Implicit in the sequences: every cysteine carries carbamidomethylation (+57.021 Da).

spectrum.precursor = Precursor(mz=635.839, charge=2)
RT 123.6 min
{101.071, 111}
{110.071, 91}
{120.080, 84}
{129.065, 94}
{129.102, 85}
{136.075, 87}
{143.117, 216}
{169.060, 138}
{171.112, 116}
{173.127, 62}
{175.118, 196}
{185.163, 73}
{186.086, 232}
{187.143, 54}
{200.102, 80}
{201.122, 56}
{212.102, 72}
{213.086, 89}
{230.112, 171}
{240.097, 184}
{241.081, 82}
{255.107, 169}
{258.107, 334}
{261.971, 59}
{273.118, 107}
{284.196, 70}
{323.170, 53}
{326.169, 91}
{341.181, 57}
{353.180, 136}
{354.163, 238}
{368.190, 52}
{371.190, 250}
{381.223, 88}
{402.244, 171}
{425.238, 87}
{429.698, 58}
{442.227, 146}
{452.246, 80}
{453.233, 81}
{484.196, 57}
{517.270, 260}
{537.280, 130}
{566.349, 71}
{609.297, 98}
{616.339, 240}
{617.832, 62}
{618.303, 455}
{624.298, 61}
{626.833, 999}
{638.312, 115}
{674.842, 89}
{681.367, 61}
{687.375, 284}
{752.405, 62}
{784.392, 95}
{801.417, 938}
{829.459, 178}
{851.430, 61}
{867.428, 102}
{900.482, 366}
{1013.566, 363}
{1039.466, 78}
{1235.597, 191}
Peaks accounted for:
| m/z | ion |
|---|---|
| 175.118 | y1 |
| 402.244 | y3 |
| 517.270 | y4 |
| 616.339 | y5 |
| 687.375 | y6 |
| 801.417 | y7 |
| 900.482 | y8 |
| 1013.566 | y9 |
| 258.107 | b2 |
| 371.190 | b3 |
| 784.392 | y7-NH3 |
| 240.097 | b2-H2O |
| 241.081 | b2-NH3 |
| 353.180 | b3-H2O |
| 354.163 | b3-NH3 |
| 452.246 | b4-H2O |
| 453.233 | b4-NH3 |
| 638.312 | b6-NH3 |
| 101.071 | a1 |
| 230.112 | a2 |
| 626.833 | parent-H2O++ |
| 143.117 | internal-AV-CO |
| 171.112 | internal-AV |
| 186.086 | internal-NA |
| 442.227 | internal-VDQV |
Possible identities:
- QELVNAVDQVR (secure, 99%)
Mods: none
Theoretical neutral mass: 1269.6677 Da
Explained intensity: 63%
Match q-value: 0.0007
Measured neutral mass: 1269.663 Da

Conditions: Peptides were produced with trypsin as the protease. Precursors were fragmented using HCD; instrument: Q Exactive.